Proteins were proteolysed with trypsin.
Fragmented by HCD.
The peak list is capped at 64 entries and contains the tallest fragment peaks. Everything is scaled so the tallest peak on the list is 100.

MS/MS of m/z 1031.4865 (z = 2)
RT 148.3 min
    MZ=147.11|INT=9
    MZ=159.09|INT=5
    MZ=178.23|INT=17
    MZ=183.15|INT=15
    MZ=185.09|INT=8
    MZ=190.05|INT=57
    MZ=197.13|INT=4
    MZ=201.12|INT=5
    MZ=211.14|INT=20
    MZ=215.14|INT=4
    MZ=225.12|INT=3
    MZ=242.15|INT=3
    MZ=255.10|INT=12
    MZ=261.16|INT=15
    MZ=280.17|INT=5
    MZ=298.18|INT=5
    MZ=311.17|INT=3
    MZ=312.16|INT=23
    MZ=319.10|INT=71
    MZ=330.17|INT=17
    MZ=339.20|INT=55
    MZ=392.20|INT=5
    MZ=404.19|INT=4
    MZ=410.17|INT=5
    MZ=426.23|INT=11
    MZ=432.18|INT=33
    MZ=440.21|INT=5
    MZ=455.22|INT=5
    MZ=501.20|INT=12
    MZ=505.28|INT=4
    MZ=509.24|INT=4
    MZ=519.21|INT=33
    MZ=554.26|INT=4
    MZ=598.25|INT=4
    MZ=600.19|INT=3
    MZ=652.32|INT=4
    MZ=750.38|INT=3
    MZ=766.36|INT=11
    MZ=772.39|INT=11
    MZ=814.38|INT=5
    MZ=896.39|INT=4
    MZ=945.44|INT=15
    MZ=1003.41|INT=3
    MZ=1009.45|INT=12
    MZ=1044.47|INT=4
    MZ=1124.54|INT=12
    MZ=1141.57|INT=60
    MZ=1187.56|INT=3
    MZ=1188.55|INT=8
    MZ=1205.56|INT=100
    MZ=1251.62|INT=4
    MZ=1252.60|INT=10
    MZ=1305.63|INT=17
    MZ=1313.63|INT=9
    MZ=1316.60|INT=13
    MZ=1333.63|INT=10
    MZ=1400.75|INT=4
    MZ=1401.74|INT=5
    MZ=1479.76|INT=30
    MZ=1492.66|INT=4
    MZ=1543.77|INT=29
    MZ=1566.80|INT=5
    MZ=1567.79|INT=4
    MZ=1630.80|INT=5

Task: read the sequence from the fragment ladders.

Taking the precursor at m/z 1031.4865 with its charge of 2+, we get a neutral mass of 2060.958 Da.

y ions, from the C-terminus, starting at water plus a proton (19.018):
y1 147.11: +128.09 = K
y2 261.16: +114.05 = N
y3 392.20: +131.04 = M
y4 505.28: +113.08 = L/I
y5 652.32: +147.04 = M(+15.99)
y6 766.36: +114.04 = N
y8 1009.45: +243.09 = possibly D + Q, or E + N, or G + W
y10 1205.56: +196.11 = possibly P + V
y11 1333.63: +128.07 = Q
y13 1543.77: +210.14 = possibly L/I + P
y14 1630.80: +87.03 = S
MH+ - last y ion: 431.17 = an unresolved gap

b ions, from the N-terminus, starting at a proton (1.007):
b1 190.05: +189.04 = M(+15.99) with the terminal +42.01
b2 319.10: +129.05 = E
b3 432.18: +113.08 = L/I
b4 519.21: +87.03 = S

Sequence with mass gaps: [Acetyl]-M[Oxidation]ELS[210.14]Q[196.11][243.09]NM[Oxidation]LMNK. Read L as L or I.

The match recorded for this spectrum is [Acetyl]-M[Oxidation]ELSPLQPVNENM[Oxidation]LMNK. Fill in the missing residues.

210.14 = PL (calculated 210.137)
196.11 = PV (calculated 196.121)
243.09 = NE (calculated 243.086)
Total: 2060.958 Da calculated, 2060.958 Da from the precursor.

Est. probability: 0.99
Interpreted peaks: y1 (147.11); internal PL-CO (183.15); internal SP (185.09); b1 (190.05); internal PV (197.13); internal LS (201.12); internal PL (211.14); internal LQ (242.15); b2-CH4SO (255.10); y2 (261.16); internal LSP-H2O (280.17); internal LSP (298.18); internal PVN (311.17); internal ELS-H2O (312.16); b2 (319.10); internal ELS (330.17); internal PLQ (339.20); y3 (392.20); a3 (404.19); internal SPLQ (426.23); b3 (432.18); internal PVNE (440.21); b4-CH4SO (455.22); b4-H2O (501.20); y4 (505.28); b4 (519.21); internal PVNEN (554.26); b5-H2O (598.25); y5 (652.32); y6 (766.36); y13 2+ (772.39); y8-CH4SO (945.44); y8 (1009.45); y10-CH4SO (1141.57); y10-H2O (1187.56); y10-NH3 (1188.55); y10 (1205.56); y11-NH3 (1316.60); y11 (1333.63); y13-CH4SO (1479.76); y13 (1543.77); y14-CH4SO (1566.80); y14 (1630.80)